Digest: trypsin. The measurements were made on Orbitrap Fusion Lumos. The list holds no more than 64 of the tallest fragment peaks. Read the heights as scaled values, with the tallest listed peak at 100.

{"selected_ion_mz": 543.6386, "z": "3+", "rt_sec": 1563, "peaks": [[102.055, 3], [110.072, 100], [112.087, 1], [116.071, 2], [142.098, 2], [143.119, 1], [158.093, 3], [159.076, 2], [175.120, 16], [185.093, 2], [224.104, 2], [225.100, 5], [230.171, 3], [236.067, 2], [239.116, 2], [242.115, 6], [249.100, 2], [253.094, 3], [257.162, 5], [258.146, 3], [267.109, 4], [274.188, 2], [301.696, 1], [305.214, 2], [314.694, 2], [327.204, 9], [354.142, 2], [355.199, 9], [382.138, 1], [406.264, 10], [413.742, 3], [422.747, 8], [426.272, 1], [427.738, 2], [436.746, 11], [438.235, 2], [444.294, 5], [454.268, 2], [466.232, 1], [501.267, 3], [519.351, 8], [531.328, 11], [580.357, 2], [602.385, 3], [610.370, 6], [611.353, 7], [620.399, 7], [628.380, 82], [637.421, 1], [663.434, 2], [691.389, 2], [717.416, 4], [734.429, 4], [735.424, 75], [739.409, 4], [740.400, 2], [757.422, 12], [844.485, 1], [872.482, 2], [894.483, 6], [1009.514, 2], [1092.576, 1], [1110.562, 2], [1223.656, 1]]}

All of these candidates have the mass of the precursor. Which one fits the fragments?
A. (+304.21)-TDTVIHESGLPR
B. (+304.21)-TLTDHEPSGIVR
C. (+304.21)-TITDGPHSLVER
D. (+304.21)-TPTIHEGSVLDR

Candidate B: (+304.21)-TLTDHEPSGIVR. Looking at matched b and y ions, we get 3 for A, 18 for B, 10 for C and 3 for D.

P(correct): 0.99
Peak annotations: imm. E 102.06 | imm. H 110.07 | imm. R-NH3 112.09 | y1-NH3 158.09 | y1 175.12 | PS internal 185.09 | PSG-H2O internal 224.10 | DH-CO internal 225.10 | HE-CO internal 239.12 | PSG internal 242.12 | HE-H2O internal 249.10 | DH internal 253.09 | y2-NH3 257.16 | SGI internal 258.15 | HE internal 267.11 | y2 274.19 | whole tag 305.21 | y6^2+ 314.69 | TDH internal 354.14 | PSGI internal 355.20 | DHE internal 382.14 | b1 406.26 | b5-H2O^2+ 427.74 | b5^2+ 436.75 | y4 444.29 | PSGIV internal 454.27 | b6^2+ 501.27 | b2 519.35 | y5 531.33 | b3-H2O 602.39 | y6-H2O 610.37 | y6-NH3 611.35 | b3 620.40 | y6 628.38 | b4-H2O 717.42 | b4 735.42 | y7-H2O 739.41 | y7-NH3 740.40 | y7 757.42 | a5 844.49 | b5 872.48 | y8 894.48 | y9 1009.51 | y10 1110.56 | y11 1223.66